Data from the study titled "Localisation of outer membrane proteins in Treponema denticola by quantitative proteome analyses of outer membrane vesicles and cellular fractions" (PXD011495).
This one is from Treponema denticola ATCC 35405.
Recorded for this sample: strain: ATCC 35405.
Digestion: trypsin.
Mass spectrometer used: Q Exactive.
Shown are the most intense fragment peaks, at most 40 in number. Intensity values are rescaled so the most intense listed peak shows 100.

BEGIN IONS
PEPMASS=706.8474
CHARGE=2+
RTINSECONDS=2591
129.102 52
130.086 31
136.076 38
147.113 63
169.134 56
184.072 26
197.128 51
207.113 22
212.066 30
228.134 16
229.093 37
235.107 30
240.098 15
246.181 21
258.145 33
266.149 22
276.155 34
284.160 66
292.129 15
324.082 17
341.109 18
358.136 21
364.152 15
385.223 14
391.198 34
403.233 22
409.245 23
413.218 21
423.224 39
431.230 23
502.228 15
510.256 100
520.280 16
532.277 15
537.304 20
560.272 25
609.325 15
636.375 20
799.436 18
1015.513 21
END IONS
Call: NNEQQYVQYVK, confident
Modified residues: none
Elemental formula: C62H93N17O21
Mass error: +5.0 ppm
Intensity explained: 38%
Bond coverage: 8 of 10
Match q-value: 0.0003
Protein's organism: Treponema denticola
Observed mass: 1411.680 Da
Order not shown by the fragments: none
Fragment ions:
- 129.102: y1-H2O
- 130.086: y1-NH3
- 136.076: imm Y
- 147.113: y1
- 212.066: b2-NH3
- 229.093: b2
- 246.181: y2
- 341.109: b3-NH3
- 358.136: b3
- 391.198: internal QYV
- 409.245: y3
- 520.280: y4-NH3
- 537.304: y4
- 636.375: y5
- 799.436: y6